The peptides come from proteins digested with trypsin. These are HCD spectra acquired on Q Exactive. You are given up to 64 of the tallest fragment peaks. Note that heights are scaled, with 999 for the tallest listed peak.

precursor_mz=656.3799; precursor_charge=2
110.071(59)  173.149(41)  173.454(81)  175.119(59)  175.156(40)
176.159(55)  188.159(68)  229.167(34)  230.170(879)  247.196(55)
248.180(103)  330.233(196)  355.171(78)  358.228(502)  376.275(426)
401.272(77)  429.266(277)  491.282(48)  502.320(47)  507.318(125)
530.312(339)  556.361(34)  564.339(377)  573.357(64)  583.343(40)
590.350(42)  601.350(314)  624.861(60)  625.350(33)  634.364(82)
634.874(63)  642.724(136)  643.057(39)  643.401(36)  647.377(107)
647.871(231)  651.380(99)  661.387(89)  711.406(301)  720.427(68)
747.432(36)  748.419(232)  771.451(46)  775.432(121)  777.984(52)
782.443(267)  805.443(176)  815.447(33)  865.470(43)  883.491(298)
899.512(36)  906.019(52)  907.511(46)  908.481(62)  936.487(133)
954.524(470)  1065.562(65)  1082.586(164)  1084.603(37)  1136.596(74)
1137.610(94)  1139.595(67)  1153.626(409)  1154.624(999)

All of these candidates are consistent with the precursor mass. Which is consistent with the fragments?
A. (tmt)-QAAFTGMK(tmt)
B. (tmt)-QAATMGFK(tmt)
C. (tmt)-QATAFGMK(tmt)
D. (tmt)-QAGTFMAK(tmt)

Result: C, (tmt)-QATAFGMK(tmt). Matches (b and y ions) = 11 for A, 8 for B, 14 for C and 6 for D.

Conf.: 0.99
Identified fragments: y1+ +K(tmt) 376.275; y2+ +M 507.318; y3+ +G 564.339; y4+ +F 711.406; y5+ +A 782.443; y6+ +T 883.491; y7+ +A 954.524; b1+ +(tmt)-Q 358.228; b2+ +A 429.266; b3+ +T 530.312; b4+ +A 601.350; b5+ +F 748.419; b6+ +G 805.443; b7+ +M 936.487; b4-H2O+ 583.343; a1+ 330.233; a2+ 401.272; a3+ 502.320; a4+ 573.357; a5+ 720.427; a7+ 908.481; precursor-H2O++ 647.377; precursor-NH3++ 647.871; whole tag 230.170